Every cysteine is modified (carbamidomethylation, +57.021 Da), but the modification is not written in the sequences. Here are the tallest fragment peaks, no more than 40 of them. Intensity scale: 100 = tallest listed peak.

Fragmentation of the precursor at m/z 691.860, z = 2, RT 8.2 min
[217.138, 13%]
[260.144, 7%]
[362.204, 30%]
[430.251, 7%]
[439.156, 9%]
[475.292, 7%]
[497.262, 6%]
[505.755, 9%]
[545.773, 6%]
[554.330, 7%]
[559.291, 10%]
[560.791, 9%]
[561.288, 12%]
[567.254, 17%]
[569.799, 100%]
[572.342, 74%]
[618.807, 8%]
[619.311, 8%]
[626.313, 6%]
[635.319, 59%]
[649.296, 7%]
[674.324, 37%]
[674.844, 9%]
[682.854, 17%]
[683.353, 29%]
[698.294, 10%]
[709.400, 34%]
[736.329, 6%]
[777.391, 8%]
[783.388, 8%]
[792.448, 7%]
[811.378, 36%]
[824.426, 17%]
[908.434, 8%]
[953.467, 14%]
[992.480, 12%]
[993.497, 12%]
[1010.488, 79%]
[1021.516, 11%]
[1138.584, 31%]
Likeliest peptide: LMKGEDHPLSQK
Assignment confidence: medium, 65%
Alternative assignments: LMKGEDHPISQK (very low, 35%)
Peak labels for the leading candidate: 217.138 = a2; 260.144 = internal-MK; 362.204 = y3; 430.251 = b4; 439.156 = internal-GEDH; 475.292 = y4; 505.755 = y9^2+; 545.773 = b10-H2O^2+; 554.330 = y5-H2O; 559.291 = b5; 560.791 = y10-H2O^2+; 561.288 = y10-NH3^2+; 569.799 = y10^2+; 572.342 = y5; 618.807 = b11^2+; 619.311 = b11^2+ isotope; 626.313 = y11-H2O^2+; 635.319 = y11^2+; 674.324 = b6; 682.854 = parent-H2O^2+; 683.353 = parent-NH3^2+; 709.400 = y6; 783.388 = a7; 811.378 = b7; 824.426 = y7; 908.434 = b8; 953.467 = y8; 992.480 = y9-H2O; 1010.488 = y9; 1021.516 = b9; 1138.584 = y10

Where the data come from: The sample was obtained from Adineta vaga. Experimental condition: material: whole animal soluble protein extract. Proteolytic enzyme: trypsin. Note that the instrument was timsTOF Pro.